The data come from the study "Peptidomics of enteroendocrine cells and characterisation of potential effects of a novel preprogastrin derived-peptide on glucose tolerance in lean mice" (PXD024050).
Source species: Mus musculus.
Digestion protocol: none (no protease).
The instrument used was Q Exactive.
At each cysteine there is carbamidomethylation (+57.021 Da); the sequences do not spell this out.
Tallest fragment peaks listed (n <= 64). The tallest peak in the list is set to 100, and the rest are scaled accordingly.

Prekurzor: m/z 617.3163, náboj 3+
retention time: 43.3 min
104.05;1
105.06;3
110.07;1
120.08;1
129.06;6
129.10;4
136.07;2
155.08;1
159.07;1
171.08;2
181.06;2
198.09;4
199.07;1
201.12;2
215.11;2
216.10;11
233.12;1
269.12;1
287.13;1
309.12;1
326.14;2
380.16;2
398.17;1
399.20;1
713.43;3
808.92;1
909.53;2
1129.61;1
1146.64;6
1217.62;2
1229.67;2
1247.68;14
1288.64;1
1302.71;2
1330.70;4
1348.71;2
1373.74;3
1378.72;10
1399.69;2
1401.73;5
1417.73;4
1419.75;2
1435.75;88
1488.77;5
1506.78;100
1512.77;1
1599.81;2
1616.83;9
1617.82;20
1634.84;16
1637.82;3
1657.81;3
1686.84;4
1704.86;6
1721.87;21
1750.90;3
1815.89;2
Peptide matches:
- GASQAGMTGYGRPRQIIS 0.90
Modifications: none
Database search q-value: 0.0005
Protein: Transgelin (Tagln, P37804)
Species: Mus musculus
Observed mass: 1848.927 Da
Order not fixed by the main ion series: G1-A2, G9-R12, P13-S18
Marked peaks:
ion	m/z
y6	713.43
y10	1146.64
y11	1247.68
y12	1378.72
y13	1435.75
y14	1506.78
y15	1634.84
y16	1721.87
b2	129.06
b3	216.10
y2-H2O	201.12
y8-NH3	909.53
y10-NH3	1129.61
y11-H2O	1229.67
y13-H2O	1417.73
y14-H2O	1488.77
y15-H2O	1616.83
y15-NH3	1617.82
y15-H2O^2	808.92
y16-NH3	1704.86
b3-H2O	198.09
b4-H2O	326.14
b5-NH3	398.17
int(ASQ-H2O)	269.12
int(ASQ)	287.13
imm(M)	104.05
imm(Y)	136.07